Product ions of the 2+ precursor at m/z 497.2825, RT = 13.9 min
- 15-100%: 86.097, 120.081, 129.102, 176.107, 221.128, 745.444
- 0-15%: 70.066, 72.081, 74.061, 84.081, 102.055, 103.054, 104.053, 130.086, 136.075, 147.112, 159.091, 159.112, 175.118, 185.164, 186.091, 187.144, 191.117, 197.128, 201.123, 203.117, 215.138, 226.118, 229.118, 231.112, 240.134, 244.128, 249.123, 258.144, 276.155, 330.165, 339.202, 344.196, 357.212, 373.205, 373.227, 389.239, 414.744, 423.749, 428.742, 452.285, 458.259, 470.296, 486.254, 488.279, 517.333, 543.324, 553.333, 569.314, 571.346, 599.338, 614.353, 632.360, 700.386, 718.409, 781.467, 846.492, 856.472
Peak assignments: y1 147.11, y2 276.16, y3 389.24, y4 517.33, y5 632.36, y6 745.44, y6++ 373.23, y7 846.49, y7++ 423.75, b2 249.12, b6 718.41, y1-H2O 129.10, y1-NH3 130.09, y2-H2O 258.14, y5-H2O 614.35, y7-H2O++ 414.74, b2-H2O 231.11, b3-H2O 344.20, a2 221.13, parent-H2O++ 488.28, TI-CO internal 187.14, TI-H2O internal 197.13, ID-CO internal 201.12, TI internal 215.14, ID internal 229.12, DK internal 244.13, TID internal 330.17, IDK internal 357.21, TIDK internal 458.26, IDKL internal 470.30, DKLE internal 486.25, imm. T 74.06, imm. K-NH3 84.08, imm. L/I 86.10, imm. E 102.06, imm. F 120.08
Suggested sequence: FTIDKLEK
Posterior probability: 0.99
Modified residues: none
Molecular formula: C46H76N10O14
Calculated monoisotopic mass: 992.5542 Da
Share of listed intensity explained: 80%
Cleavages seen: 7 of 7
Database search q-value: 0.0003
Protein: Aminotransferase (Cthe_0755, A3DDG1)
Residues: 151-158
Species: Acetivibrio thermocellus
Measured neutral mass: 992.550 Da

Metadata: Proteolysis was carried out with trypsin. How were the spectra acquired? On Q Exactive, using HCD.